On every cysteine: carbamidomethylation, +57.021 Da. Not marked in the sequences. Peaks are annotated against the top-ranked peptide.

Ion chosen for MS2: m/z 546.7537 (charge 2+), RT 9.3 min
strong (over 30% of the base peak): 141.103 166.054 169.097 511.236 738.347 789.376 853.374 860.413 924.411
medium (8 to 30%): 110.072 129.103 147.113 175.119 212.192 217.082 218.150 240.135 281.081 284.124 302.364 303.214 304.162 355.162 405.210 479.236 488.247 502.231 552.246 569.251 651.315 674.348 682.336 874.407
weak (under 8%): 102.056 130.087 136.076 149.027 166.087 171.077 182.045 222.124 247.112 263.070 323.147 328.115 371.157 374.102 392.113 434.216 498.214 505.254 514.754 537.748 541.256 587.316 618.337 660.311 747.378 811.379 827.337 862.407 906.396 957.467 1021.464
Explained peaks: 175.119 is y1+ +R | 304.162 is y2+ +E | 405.210 is y3+ +T | 552.246 is y4+ +M(ox) | 651.315 is y5+ +V | 738.347 is y6+ +S | 853.374 is y7+ +D | 924.411 is y8+ +A | 1021.464 is y9+ +P | 511.236 is y9++ | 169.097 is b2+ +AP | 240.135 is b3+ +A | 355.162 is b4+ +D | 488.247 is y4-CH4SO+ | 587.316 is y5-CH4SO+ | 674.348 is y6-CH4SO+ | 789.376 is y7-CH4SO+ | 860.413 is y8-CH4SO+ | 906.396 is y8-H2O+ | 957.467 is y9-CH4SO+ | 479.236 is y9-CH4SO++ | 502.231 is y9-H2O++ | 222.124 is b3-H2O+ | 141.103 is a2+ | 514.754 is parent-CH4SO++ | 537.748 is parent-H2O++ | 247.112 is int VM(ox) | 284.124 is int PAD | 371.157 is int PADS | 102.056 is imm(E)
Potential peptides:
- APADSVM(ox)TER, probability 0.99
PTMs: oxidation on M7
Elemental formula: C43H73N13O18S
Calculated mass: 1091.4917 Da
Order not shown by the fragments: none

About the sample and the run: The biological material was derived from Legionella pneumophila. The peptides come from proteins digested with trypsin. The fragmentation method was HCD, and the measurements were made on Q Exactive.